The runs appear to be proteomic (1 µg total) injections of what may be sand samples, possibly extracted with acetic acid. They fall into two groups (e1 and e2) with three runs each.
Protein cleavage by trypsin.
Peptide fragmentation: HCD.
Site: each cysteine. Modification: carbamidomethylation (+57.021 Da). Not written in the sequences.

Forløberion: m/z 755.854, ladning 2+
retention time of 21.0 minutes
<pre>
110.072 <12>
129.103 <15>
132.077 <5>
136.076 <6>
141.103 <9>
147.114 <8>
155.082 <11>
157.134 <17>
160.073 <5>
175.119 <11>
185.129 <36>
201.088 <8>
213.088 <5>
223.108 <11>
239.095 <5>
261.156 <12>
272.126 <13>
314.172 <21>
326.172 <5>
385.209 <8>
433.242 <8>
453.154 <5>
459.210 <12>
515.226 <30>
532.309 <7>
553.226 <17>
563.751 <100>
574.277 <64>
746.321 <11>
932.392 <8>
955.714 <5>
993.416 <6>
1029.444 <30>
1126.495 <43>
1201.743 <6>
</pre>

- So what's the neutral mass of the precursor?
  It comes to 1509.693 Da, via (m/z − 1.00728) × 2.

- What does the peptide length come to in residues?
  15 residues long.

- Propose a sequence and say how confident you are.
  LAEAPPGEGDPCAAR 99%

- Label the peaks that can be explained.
  563.75 y11^2; 574.28 y5; 1126.50 y11; 185.13 b2; 1029.44 y10; 515.23 y10^2; 314.17 b3; 553.23 internal PPGEGD; 157.13 a2; 272.13 internal AEA; 459.21 y4-H2O; 175.12 y1; 746.32 y7; 155.08 internal PG; 201.09 internal AE; 385.21 b4; 932.39 y9; 213.09 internal DP